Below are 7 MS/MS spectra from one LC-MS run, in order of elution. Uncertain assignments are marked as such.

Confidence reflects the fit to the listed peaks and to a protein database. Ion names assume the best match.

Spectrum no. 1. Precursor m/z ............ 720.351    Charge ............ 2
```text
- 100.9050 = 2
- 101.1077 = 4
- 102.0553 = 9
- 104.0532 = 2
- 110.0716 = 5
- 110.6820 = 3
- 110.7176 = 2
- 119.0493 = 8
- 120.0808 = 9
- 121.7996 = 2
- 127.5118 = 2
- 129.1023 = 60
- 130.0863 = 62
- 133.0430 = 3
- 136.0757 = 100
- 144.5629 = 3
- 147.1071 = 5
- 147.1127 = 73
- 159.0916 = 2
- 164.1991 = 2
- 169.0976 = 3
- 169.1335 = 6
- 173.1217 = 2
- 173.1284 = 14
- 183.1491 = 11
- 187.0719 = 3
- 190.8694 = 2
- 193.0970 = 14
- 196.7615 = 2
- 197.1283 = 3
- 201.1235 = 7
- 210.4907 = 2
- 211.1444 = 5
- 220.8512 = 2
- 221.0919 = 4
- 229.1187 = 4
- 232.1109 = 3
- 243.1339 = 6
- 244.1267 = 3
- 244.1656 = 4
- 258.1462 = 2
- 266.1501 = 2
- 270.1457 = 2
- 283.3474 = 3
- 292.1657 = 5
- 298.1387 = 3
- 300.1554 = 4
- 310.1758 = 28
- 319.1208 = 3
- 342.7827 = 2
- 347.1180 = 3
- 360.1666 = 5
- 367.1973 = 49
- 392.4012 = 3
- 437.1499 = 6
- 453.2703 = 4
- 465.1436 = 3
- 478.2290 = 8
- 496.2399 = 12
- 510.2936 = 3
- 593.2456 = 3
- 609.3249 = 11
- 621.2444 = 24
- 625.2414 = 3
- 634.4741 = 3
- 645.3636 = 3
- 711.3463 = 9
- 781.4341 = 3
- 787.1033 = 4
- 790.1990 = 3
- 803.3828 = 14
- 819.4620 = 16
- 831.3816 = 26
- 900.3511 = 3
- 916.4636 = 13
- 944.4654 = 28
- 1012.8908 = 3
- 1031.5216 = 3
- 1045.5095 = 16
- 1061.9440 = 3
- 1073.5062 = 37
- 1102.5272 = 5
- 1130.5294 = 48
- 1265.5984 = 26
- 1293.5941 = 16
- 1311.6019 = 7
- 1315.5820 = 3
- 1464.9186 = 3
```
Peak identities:
147.1127  y1
310.1758  y2
367.1973  y3
496.2399  y4
609.3249  y5
819.4620  y7
465.1436  b4
621.2444  b5
831.3816  b7
944.4654  b8
1073.5062  b9
1130.5294  b10
1293.5941  b11
129.1023  y1-18
130.0863  y1-17
292.1657  y2-18
478.2290  y4-18
437.1499  a4
593.2456  a5
803.3828  a7
1045.5095  a9
1102.5272  a10
1265.5984  a11
711.3463  prec-18^2
183.1491  int. PI-28
187.0719  int. EG
193.0970  int. GY-28
211.1444  int. PI
221.0919  int. GY
243.1339  int. LE
300.1554  int. LEG
453.2703  int. PILE
510.2936  int. PILEG
101.1077  imm(K)
102.0553  imm(E)
136.0757  imm(Y)
Likeliest peptide: C(+39.99)TGYRPILEGYK
Match probability: 0.70

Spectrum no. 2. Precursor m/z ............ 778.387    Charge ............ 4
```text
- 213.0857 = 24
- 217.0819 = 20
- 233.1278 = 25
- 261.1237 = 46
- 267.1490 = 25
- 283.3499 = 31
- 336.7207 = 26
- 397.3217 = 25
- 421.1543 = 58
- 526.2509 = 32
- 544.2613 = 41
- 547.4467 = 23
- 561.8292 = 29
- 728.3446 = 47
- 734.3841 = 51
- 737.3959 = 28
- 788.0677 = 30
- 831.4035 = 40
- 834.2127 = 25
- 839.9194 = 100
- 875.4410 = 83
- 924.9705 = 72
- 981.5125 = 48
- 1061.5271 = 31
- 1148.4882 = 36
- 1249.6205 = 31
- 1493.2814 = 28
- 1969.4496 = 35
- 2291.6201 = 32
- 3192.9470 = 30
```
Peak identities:
839.9194  y14^2
875.4410  y15^2
924.9705  y16^2
981.5125  y17^2
1061.5271  y18^2
544.2613  b5
728.3446  b7
1148.4882  b10
831.4035  y14-17^2
526.2509  b5-18
213.0857  int. DP
217.0819  int. TD
233.1278  int. PY-28
261.1237  int. PY
421.1543  int. PYC(+57.02)
Likeliest peptide: VVETDPSPYC(+57.02)IVAPDTVIHC(+57.02)EGEPIRR with an M+1 precursor
Match probability: 0.90
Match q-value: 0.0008
Order taken from the database: V1-D5, P6-S7, P8-Y9, P14-R27

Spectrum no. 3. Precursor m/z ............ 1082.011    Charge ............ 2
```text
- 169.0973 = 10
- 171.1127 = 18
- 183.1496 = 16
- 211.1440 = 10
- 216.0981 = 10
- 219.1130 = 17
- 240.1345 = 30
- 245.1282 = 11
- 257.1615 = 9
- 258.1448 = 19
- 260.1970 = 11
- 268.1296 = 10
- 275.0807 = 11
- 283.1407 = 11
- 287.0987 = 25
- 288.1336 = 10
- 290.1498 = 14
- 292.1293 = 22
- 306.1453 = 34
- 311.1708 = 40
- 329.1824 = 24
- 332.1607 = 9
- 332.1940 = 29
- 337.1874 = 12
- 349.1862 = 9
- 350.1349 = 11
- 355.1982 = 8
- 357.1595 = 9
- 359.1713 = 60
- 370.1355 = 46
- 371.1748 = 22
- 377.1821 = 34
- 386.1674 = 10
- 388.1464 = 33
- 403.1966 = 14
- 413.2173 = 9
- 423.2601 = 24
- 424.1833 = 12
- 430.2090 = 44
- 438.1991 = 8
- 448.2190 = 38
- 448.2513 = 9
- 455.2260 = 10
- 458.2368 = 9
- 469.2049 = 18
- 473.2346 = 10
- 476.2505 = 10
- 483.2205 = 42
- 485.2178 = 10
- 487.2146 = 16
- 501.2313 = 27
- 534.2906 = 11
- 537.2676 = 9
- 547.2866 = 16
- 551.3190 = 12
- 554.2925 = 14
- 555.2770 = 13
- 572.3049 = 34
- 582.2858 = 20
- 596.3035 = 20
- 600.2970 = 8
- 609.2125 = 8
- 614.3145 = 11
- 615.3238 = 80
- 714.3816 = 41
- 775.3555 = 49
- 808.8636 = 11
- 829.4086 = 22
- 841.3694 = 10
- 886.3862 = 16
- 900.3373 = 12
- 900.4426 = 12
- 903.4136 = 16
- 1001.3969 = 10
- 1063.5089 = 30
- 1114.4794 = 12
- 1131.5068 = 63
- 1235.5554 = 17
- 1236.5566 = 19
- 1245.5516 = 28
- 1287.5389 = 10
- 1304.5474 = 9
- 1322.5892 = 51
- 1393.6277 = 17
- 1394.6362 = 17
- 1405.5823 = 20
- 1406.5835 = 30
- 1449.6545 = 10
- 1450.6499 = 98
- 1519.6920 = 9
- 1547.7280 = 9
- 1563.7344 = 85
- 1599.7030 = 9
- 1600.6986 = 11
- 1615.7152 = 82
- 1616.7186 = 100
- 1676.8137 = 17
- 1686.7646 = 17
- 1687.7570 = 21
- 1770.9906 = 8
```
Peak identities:
260.1970  y2
423.2601  y3
551.3190  y4
714.3816  y5
829.4086  y6
900.4426  y7
1063.5089  y8
1235.5554  y10
1322.5892  y11
1393.6277  y12
1450.6499  y13
1563.7344  y14
1676.8137  y15
386.1674  b4
487.2146  b5
600.2970  b6
1449.6545  b15
534.2906  y4-17
469.2049  b5-18
582.2858  b6-18
572.3049  a6
216.0981  int. GAS
287.0987  int. N(+0.98)GN
311.1708  int. NTI-18
329.1824  int. NTI
350.1349  int. DYA
388.1464  int. N(+0.98)GNT
1236.5566  y10 13C
1394.6362  y12 13C
Likeliest peptide: VN(+0.98)GNTILGASGDYADYQYLK
Match probability: 0.90
Other possibilities: VNGN(+0.98)TILGASGDYADYQYLK (confidence 0.05)
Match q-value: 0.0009
Order taken from the database: V1-N4, G11-D12, L19-K20

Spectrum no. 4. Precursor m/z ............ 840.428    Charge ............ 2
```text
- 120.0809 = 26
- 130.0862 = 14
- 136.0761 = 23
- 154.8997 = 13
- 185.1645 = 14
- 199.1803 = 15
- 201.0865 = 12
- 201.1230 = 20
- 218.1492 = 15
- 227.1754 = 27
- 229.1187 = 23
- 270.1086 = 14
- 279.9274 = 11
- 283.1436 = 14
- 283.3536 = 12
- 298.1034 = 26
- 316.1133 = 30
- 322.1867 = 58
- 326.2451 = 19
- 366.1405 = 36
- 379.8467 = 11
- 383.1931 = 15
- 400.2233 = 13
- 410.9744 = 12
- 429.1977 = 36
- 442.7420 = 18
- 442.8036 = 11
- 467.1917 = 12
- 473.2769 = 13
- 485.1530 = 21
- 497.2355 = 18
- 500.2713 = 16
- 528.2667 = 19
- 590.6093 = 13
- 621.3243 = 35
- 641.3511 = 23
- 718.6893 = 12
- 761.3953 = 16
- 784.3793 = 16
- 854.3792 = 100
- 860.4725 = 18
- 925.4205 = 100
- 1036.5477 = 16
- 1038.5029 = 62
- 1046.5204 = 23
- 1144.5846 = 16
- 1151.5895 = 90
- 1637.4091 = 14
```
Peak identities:
322.1867  y2
854.3792  y7
925.4205  y8
1038.5029  y9
1151.5895  y10
201.0865  b2
316.1133  b3
429.1977  b4
528.2667  b5
641.3511  b6
298.1034  b3-18
500.2713  a5
199.1803  int. LL-28
201.1230  int. TV
227.1754  int. LL
229.1187  int. DL
326.2451  int. LVL
120.0809  imm(F)
Likeliest peptide: EADLVLLAGTVC(+57.02)DFR with an M+1 precursor
Match probability: 0.99
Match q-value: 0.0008
Order taken from the database: E1-A2, G9-D13, F14-R15

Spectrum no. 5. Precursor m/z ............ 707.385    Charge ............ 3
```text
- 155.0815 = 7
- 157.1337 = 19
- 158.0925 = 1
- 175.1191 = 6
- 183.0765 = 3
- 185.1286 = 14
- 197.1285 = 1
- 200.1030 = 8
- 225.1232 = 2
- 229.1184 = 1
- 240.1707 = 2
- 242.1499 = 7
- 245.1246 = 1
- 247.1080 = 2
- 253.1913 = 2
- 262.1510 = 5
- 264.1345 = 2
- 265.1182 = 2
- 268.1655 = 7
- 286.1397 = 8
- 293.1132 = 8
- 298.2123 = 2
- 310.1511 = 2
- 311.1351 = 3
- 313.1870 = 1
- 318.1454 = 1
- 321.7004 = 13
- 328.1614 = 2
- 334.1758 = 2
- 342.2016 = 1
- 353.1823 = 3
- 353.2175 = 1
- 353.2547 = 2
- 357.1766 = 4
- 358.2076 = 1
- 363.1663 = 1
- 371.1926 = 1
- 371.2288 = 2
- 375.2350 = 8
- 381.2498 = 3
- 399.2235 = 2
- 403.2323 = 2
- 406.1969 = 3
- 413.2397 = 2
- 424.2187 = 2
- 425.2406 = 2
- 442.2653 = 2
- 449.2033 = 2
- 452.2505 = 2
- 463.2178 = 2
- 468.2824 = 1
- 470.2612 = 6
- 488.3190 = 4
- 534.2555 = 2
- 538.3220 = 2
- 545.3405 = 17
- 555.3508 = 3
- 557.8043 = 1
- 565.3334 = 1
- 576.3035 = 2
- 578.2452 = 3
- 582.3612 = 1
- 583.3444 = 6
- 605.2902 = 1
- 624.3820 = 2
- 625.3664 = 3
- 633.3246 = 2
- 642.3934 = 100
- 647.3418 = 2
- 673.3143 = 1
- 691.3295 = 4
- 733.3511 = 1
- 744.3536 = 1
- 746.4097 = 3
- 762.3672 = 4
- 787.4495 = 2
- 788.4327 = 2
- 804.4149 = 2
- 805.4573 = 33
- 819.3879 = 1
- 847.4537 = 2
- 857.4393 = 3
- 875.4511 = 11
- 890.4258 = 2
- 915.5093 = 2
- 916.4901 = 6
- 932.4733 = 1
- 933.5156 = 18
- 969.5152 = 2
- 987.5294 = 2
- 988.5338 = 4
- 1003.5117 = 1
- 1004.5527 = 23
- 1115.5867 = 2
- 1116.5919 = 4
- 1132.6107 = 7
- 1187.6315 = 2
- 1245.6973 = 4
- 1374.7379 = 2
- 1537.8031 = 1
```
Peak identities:
175.1191  y1
262.1510  y2
375.2350  y3
488.3190  y4
545.3405  y5
642.3934  y6
321.7004  y6^2
805.4573  y7
403.2323  y7^2
933.5156  y8
1004.5527  y9
1132.6107  y10
1245.6973  y11
1374.7379  y12
1537.8031  y13
185.1286  b2
298.2123  b3
413.2397  b4
470.2612  b5
583.3444  b6
746.4097  b7
875.4511  b8
988.5338  b9
1116.5919  b10
1187.6315  b11
158.0925  y1-17
245.1246  y2-17
358.2076  y3-17
624.3820  y6-18
625.3664  y6-17
313.1870  y6-17^2
787.4495  y7-18
788.4327  y7-17
915.5093  y8-18
916.4901  y8-17
987.5294  y9-17
1115.5867  y10-17
557.8043  y10-18^2
452.2505  b5-18
565.3334  b6-18
857.4393  b8-18
157.1337  a2
442.2653  a5
555.3508  a6
847.4537  a8
155.0815  int. PG
200.1030  int. QA
229.1184  int. LN(+0.98)
242.1499  int. LQ
265.1182  int. YE-28
268.1655  int. PGI
286.1397  int. LN(+0.98)G
293.1132  int. YE
318.1454  int. YPG
328.1614  int. QAQ
334.1758  int. GLY
342.2016  int. LLN(+0.98)
353.1823  int. ELQ-18
363.1663  int. AQY
371.1926  int. ELQ
371.2288  int. GILS
381.2498  int. PGIL
399.2235  int. LLN(+0.98)G
406.1969  int. LYE
449.2033  int. N(+0.98)GLY
463.2178  int. GLYE
468.2824  int. PGILS
534.2555  int. YELQ
Likeliest peptide: ALLN(+0.98)GLYELQAQYPGILSR
Match probability: 0.99
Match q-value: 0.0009
Order taken from the database: A1-L2

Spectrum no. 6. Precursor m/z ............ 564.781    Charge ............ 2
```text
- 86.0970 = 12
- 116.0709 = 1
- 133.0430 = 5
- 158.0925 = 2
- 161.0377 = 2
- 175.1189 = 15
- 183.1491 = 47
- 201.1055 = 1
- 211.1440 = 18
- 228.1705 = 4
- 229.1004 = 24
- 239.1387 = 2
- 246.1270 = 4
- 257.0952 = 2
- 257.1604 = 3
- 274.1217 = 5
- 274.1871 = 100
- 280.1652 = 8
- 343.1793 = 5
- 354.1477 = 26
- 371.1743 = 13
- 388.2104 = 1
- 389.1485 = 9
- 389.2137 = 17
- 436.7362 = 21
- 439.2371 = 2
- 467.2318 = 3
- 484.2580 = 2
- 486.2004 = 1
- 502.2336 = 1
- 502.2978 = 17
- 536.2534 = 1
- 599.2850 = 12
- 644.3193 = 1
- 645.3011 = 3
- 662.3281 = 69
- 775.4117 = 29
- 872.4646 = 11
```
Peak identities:
175.1189  y1
274.1871  y2
389.2137  y3
502.2978  y4
662.3281  y5
775.4117  y6
388.2104  y6^2
872.4646  y7
436.7362  y7^2
257.0952  b2
354.1477  b3
467.2318  b4
158.0925  y1-17
257.1604  y2-17
644.3193  y5-18
645.3011  y5-17
229.1004  a2
439.2371  a4
183.1491  int. LP-28
211.1440  int. LP
246.1270  int. LC(+57.02)-28
274.1217  int. LC(+57.02)
371.1743  int. PLC(+57.02)
389.1485  int. C(+57.02)ID
484.2580  int. LPLC(+57.02)
502.2336  int. LC(+57.02)ID
599.2850  int. PLC(+57.02)ID
86.0970  imm(L/I)
133.0430  imm(C(cam))
Likeliest peptide: C(+39.99)LPLC(+57.02)IDVR
Match probability: 0.75

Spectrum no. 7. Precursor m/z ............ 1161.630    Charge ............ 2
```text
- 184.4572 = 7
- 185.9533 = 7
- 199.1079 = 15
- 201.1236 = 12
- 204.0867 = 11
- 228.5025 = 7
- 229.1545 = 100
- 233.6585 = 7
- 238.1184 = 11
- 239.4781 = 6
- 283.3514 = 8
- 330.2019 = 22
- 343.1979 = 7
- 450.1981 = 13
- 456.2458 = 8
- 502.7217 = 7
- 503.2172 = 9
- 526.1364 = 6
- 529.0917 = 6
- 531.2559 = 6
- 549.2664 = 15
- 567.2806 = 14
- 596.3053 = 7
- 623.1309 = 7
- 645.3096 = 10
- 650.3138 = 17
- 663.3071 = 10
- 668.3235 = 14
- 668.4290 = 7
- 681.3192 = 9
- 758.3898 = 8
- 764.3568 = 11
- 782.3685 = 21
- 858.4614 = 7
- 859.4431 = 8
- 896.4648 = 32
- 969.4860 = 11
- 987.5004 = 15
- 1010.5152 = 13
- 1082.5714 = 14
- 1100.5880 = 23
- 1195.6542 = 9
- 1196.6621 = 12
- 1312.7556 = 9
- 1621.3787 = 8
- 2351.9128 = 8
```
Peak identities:
229.1545  y2
330.2019  y3
896.4648  y9
1010.5152  y10
201.1236  b2
645.3096  b6
758.3898  b7
859.4431  b8
987.5004  b9
1100.5880  b10
969.4860  b9-18
1082.5714  b10-18
1195.6542  b11-18
199.1079  int. PT
343.1979  int. LTQ
567.2806  int. PDGPTV
1196.6621  b11-18 13C
Likeliest peptide: SLLESDLTQLLVNPDGPTVTPL
Match probability: 0.90
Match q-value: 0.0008
Order taken from the database: S1-L2, L3-D6, L11-V12, P14-V19, P21-L22

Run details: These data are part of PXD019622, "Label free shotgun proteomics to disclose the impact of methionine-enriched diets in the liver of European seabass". Taxon: Dicentrarchus labrax. Enzyme: trypsin. Acquired on Q Exactive.